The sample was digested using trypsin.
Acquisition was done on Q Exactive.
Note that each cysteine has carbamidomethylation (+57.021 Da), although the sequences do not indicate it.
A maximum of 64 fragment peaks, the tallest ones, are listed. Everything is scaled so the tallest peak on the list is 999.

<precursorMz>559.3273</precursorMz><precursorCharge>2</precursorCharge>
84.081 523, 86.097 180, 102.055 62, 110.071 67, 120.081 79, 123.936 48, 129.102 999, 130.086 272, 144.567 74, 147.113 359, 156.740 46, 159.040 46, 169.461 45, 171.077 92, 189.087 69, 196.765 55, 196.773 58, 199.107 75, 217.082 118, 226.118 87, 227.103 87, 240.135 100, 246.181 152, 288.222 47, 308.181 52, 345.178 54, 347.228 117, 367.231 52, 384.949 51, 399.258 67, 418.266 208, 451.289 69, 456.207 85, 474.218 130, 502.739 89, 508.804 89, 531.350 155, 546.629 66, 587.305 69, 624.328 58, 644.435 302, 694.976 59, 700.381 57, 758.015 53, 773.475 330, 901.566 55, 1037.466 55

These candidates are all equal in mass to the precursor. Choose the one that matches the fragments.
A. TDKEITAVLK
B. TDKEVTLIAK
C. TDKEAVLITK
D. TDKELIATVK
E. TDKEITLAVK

The peptide is TDKELIATVK (D). Ion types: b and y; matched: 11 for A, 9 for B, 9 for C, 15 for D and 12 for E.

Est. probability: 99%
Peak labels: 84.08 (immonium K-NH3), 86.10 (immonium L/I), 102.06 (immonium E), 129.10 (y1-H2O), 130.09 (y1-NH3), 147.11 (y1), 189.09 (a2), 217.08 (b2), 246.18 (y2), 345.18 (b3), 347.23 (y3), 399.26 (int LIAT), 418.27 (y4), 451.29 (y8++), 456.21 (b4-H2O), 474.22 (b4), 508.80 (y9++), 531.35 (y5), 587.31 (b5), 644.44 (y6), 700.38 (b6), 773.48 (y7), 901.57 (y8)